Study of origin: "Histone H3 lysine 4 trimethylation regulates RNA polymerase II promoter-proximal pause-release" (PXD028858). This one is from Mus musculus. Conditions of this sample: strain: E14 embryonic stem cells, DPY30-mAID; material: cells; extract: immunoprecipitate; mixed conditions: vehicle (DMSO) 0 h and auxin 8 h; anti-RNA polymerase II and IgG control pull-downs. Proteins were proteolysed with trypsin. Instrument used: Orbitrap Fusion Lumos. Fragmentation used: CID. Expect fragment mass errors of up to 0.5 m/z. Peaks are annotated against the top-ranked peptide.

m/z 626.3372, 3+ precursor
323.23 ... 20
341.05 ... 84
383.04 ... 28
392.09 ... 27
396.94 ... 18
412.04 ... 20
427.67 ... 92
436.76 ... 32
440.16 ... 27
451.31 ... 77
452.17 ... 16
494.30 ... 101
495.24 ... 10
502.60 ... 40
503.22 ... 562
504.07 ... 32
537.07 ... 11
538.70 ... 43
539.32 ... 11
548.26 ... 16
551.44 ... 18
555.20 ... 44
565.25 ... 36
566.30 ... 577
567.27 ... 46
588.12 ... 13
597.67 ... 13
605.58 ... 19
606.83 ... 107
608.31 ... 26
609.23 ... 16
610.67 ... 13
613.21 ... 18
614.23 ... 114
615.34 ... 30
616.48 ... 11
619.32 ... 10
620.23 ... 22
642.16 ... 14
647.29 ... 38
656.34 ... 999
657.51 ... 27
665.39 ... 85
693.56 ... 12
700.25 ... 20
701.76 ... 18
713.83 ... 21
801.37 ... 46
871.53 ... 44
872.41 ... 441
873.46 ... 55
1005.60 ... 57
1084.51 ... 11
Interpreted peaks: y1 +K(+304.21) (451.31), y2 +D (566.30), y3 +V (665.39), y6 +PDQ (1005.60), y6++ (503.22), y7++ +A (538.70), b4 (801.37), b5 +A (872.41), b5++ (436.76), b7 +PD (1084.51), b8++ +Q (606.83), b9++ +V (656.34), y6-H2O++ (494.30), b5-H2O++ (427.67), y2 iso1 (567.27), b5 iso1 (873.46)
Best candidate: (+304.21)-M(+15.99)FTTAPDQVDK(+304.21) 0.99
Chemical formula: C70[13C]14H135N15[15N]4O26S | Precursor mass error: +0.0 ppm | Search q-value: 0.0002 | From protein: Ceruloplasmin (Cp, Q61147) | Protein positions: 594-604 | Organism: Mus musculus | Residues whose order the peaks leave open: M1-T4, P6-D7